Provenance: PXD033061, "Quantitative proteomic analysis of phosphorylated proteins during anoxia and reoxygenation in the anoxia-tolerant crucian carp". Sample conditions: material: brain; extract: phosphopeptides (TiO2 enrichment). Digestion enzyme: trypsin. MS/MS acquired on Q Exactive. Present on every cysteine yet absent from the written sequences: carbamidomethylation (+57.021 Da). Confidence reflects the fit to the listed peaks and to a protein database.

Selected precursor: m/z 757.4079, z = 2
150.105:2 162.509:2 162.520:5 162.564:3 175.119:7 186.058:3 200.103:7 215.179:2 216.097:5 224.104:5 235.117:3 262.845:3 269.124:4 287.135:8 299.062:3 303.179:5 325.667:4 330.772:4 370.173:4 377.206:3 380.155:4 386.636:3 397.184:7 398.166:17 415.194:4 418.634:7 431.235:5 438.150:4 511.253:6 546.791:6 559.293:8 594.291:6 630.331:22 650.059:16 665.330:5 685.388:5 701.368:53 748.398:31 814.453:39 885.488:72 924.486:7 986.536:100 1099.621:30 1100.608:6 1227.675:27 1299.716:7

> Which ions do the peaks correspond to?
m/z 175.12: y1 +R
m/z 303.18: y2 +Q
m/z 431.24: y3 +Q
m/z 559.29: y4 +Q
m/z 630.33: y5 +A
m/z 701.37: y6 +A
m/z 814.45: y7 +L
m/z 885.49: y8 +A
m/z 986.54: y9 +T
m/z 1099.62: y10 +L
m/z 1227.68: y11 +Q
m/z 216.10: b2 +QS
m/z 287.14: b3 +A
m/z 415.19: b4 +Q
m/z 269.12: b3-18
m/z 397.18: b4-18
m/z 398.17: b4-17
m/z 511.25: b5-17
m/z 748.40: p-18^2
m/z 200.10: internal-AQ

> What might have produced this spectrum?
1. QSAQLTALAAQQQR - firm, 99%

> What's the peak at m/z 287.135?
m/z 287.135 corresponds to b3, i.e. the first 3 residues (QSA), charge 1+.

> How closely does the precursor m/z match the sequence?
The calculated m/z equals 757.4077; accordingly, the error equals +0.3 ppm.

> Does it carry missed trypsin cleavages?
No missed sites.